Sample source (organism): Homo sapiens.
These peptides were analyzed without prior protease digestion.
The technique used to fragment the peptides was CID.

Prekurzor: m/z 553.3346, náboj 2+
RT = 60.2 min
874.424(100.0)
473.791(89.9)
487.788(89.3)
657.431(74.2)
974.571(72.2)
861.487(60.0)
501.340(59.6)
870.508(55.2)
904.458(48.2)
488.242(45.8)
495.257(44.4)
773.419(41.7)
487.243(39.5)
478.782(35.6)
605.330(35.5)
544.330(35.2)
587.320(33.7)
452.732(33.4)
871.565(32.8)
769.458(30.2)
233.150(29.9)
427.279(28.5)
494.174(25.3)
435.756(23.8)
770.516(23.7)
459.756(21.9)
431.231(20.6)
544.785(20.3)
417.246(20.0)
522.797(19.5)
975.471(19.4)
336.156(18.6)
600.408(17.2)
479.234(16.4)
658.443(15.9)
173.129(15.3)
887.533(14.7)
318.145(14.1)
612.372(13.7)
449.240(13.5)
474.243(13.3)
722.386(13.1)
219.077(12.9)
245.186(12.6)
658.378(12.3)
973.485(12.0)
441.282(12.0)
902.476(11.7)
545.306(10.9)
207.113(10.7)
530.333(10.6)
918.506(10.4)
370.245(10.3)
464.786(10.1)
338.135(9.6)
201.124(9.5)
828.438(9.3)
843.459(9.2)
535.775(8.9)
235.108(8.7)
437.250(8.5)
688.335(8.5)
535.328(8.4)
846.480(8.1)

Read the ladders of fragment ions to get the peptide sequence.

The neutral mass is 1104.655 Da for the 2+ precursor at m/z 553.3346.

y-ion series, C-terminus onward, starting at 19.018 (water plus a proton):
y2 245.186: +226.168 = possibly L/I + L/I
y4 501.340: +256.154 = possibly K + Q (order not shown)
y5 600.408: +99.068 = V
y6 657.431: +57.023 = G
y7 770.516: +113.085 = L/I
y8 871.565: +101.049 = T
Taking the last y ion from MH+ leaves 234.10 = possibly A + Y, or F + S, or H + P (order not shown)

b series | from N-terminus | start H+ (1.007):
b2 235.108: +234.101 = possibly A + Y, or F + S, or H + P (order not shown)
b3 336.156: +101.048 = T
b4 449.240: +113.084 = L/I
b ion 605.330: +156.090 = possibly R, or G + V (order not shown)
b ion 861.487: +256.157 = possibly K + Q (order not shown)
b ion 974.571: +113.084 = L/I
Delta (MH+ - H2O - last b): 113.08 = L/I

These steps get as far as <234.101>TLGV<256.157>LL, leaving the gaps open. I and L are not distinguished.

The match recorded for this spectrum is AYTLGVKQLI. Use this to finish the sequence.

AY accounts for the 234.101 gap (calc. 234.100).
KQ accounts for the 256.157 gap (calc. 256.154).
Its calculated mass is 1104.654 Da, and the precursor gives 1104.655.

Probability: 99%
Assigned peaks:
m/z 245.19: y2
m/z 501.34: y4
m/z 600.41: y5
m/z 657.43: y6
m/z 770.52: y7
m/z 871.57: y8
m/z 235.11: b2
m/z 336.16: b3
m/z 449.24: b4
m/z 605.33: b6
m/z 861.49: b8
m/z 974.57: b9
m/z 487.79: b9²⁺
m/z 427.28: y8-H2O²⁺
m/z 318.15: b3-H2O
m/z 431.23: b4-H2O
m/z 587.32: b6-H2O
m/z 478.78: b9-H2O²⁺
m/z 207.11: a2
m/z 544.33: precursor-H2O²⁺
m/z 370.25: internal KQL